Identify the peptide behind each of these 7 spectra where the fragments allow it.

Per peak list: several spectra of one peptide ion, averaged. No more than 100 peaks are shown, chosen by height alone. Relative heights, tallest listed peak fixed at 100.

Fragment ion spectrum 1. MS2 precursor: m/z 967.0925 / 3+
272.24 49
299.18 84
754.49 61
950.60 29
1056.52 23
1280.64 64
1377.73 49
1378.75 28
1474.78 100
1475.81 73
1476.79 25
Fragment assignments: 272.24 [y2 +PR], 754.49 [y6], 1280.64 [y11], 1377.73 [y12 +P], 1474.78 [y13 +P], 299.18 [a2], 1378.75 [y12+i], 1475.81 [y13+i]
Sequences that fit:
1) YYQAGSSEM(ox)FGSTPPPQGEDTPFHPR (60%)

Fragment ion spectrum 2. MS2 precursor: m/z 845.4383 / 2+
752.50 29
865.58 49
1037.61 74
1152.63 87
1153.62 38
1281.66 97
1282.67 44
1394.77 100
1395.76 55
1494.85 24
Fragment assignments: 752.50 [y6], 865.58 [y7 +L], 1037.61 [y9 +GD], 1152.63 [y10 +D], 1281.66 [y11 +E], 1394.77 [y12 +L], 1153.62 [y10+i], 1282.67 [y11+i], 1395.76 [y12+i]
Sequences that fit:
1) VPVLEDGDLTLFESR (90%)
Elemental formula: C75H120N18O26

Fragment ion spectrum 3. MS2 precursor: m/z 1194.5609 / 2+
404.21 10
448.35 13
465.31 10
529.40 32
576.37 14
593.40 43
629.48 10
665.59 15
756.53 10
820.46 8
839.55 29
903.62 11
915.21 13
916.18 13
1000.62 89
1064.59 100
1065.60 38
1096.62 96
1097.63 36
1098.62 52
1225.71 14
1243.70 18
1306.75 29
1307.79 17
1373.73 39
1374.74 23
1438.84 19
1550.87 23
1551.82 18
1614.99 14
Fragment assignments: 593.40 [y5], 839.55 [y7 +FV], 1064.59 [y9 +PQ], 1306.75 [y11 +QN], 1550.87 [y13 +LM], 576.37 [y5-17], 820.46 [b7-18], 1065.60 [y9+i], 1307.79 [y11+i], 1551.82 [y13+i]
Sequences that fit:
1) YVATM(ox)QQLMQNPQFVAM(ox)AER (65%)
2) YVATMQQLM(ox)QNPQFVAM(ox)AER (20%)

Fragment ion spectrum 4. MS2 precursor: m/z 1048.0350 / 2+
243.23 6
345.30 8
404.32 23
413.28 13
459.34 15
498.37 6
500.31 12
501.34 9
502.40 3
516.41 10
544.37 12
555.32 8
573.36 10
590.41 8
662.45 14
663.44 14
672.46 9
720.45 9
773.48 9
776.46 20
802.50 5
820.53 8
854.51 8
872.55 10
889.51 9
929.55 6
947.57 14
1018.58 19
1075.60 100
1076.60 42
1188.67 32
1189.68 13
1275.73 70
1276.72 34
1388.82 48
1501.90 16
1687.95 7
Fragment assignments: 404.32 [y4], 947.57 [y9], 1018.58 [y10 +A], 1075.60 [y11 +G], 1188.67 [y12 +I], 1275.73 [y13 +S], 1388.82 [y14 +L], 1501.90 [y15 +I], 1687.95 [y17 +GE], 820.53 [b7], 929.55 [y9-18], 802.50 [b7-18], 889.51 [b8-18], 1076.60 [y11+i], 1189.68 [y12+i], 1276.72 [y13+i]
Sequences that fit:
1) YLMGEILSIGAEVSEVEAGK (90%)
Elemental formula: C92H151N21O32S

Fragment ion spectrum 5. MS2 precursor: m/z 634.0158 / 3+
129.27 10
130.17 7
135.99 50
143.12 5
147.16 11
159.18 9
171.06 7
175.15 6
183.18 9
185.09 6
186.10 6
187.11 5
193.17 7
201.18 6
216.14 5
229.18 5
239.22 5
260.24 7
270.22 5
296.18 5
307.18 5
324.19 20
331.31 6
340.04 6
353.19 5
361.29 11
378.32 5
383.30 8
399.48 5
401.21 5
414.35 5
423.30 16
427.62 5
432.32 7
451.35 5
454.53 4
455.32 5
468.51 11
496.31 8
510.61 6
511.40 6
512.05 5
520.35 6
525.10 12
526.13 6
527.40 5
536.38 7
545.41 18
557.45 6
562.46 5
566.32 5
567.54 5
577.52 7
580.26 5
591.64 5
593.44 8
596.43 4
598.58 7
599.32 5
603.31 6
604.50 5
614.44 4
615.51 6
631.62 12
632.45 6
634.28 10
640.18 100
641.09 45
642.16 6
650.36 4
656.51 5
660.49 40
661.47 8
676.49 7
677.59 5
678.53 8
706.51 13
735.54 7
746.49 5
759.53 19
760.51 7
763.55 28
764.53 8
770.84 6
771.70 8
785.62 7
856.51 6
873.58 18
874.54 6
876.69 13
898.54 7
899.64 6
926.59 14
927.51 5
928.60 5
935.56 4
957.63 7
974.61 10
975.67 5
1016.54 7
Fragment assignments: 147.16 [y1 +K], 260.24 [y2 +I], 361.29 [y3 +T], 432.32 [y4 +A], 545.41 [y5 +L], 660.49 [y6 +D], 759.53 [y7 +V], 873.58 [y8 +N], 974.61 [y9 +T], 324.19 [b2 +WH], 423.30 [b3 +V], 536.38 [b4 +L], 593.44 [b5 +G], 706.51 [b6 +L], 763.55 [b7 +G], 926.59 [b8 +Y], 129.27 [y1-18], 414.35 [y4-18], 527.40 [y5-18], 296.18 [a2], 135.99 [immonium Y], 159.18 [immonium W], 661.47 [y6+i], 760.51 [y7+i], 764.53 [b7+i], 874.54 [y8+i], 927.51 [b8+i], 975.67 [y9+i]
Sequences that fit:
1) WHVLGLGYTNVDLATIK (99%)
Elemental formula: C89H138N22O24

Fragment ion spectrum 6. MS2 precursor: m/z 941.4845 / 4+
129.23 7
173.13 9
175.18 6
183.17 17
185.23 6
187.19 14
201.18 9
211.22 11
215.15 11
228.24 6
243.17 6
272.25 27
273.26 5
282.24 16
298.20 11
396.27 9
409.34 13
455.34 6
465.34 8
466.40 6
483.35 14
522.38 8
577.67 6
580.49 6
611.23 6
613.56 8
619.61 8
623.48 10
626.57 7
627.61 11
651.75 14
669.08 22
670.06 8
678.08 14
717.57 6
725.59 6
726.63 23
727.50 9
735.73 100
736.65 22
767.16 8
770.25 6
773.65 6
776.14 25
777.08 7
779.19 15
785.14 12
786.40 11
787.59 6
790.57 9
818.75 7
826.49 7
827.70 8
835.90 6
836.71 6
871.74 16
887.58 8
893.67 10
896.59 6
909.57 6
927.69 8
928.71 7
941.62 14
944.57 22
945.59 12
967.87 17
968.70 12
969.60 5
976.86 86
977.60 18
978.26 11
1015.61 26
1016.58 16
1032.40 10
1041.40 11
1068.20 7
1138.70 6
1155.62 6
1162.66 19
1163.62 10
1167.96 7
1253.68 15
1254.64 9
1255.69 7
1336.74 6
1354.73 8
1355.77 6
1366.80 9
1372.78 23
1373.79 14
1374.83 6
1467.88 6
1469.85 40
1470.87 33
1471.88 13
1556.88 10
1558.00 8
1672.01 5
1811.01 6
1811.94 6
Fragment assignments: 175.18 [y1 +R], 272.25 [y2 +P], 409.34 [y3 +H], 522.38 [y4 +L], 623.48 [y5 +T], 786.40 [y6 +Y], 887.58 [y7 +T], 944.57 [y8 +G], 1015.61 [y9 +A], 1162.66 [y10 +F], 1372.78 [y12 +PL], 1469.85 [y13 +P], 735.73 [y13^2], 1556.88 [y14 +S], 779.19 [y14^2], 1672.01 [y15 +N(deam)], 836.71 [y15^2], 619.61 [y17^3 +LA], 976.86 [y18^2 +P], 651.75 [y18^3], 201.18 [b2 +VT], 1253.68 [b11], 627.61 [b11^2], 1354.73 [b12 +T], 678.08 [b12^2], 1467.88 [b13 +L], 785.14 [b14^2 +T], 1811.01 [b16 +LE], 183.17 [b2-18], 282.24 [b3-18], 1336.74 [b12-18], 1138.70 [b21-18^2], 173.13 [a2], 787.59 [y6+i], 945.59 [y8+i], 1016.58 [y9+i], 1163.62 [y10+i], 1254.64 [b11+i], 1373.79 [y12+i], 1470.87 [y13+i], 1558.00 [y14+i], 1811.94 [b16+i]
Sequences that fit:
1) VTVQNLC(cam)SHDVTLTLEPLAN(deam)SPPLFAGTYTLHPR (90%)
Elemental formula: C168H264N44O52S

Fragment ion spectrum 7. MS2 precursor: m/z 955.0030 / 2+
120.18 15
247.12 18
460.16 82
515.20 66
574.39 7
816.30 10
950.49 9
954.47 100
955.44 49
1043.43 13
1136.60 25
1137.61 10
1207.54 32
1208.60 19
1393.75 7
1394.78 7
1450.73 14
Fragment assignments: 460.16 [y4], 950.49 [y8], 1136.60 [y10 +GE], 1207.54 [y11 +A], 1393.75 [y13 +SV], 1450.73 [y14 +G], 1137.61 [y10+i], 1208.60 [y11+i], 1394.78 [y13+i]
Sequences that fit:
1) VVM(ox)LGSVAGEYTLLPESK (90%)
Elemental formula: C85H141N19O28S

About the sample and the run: The origin of the sample is Zea mays. These are HCD spectra. The fragment scans are low resolution (about ±0.5 m/z).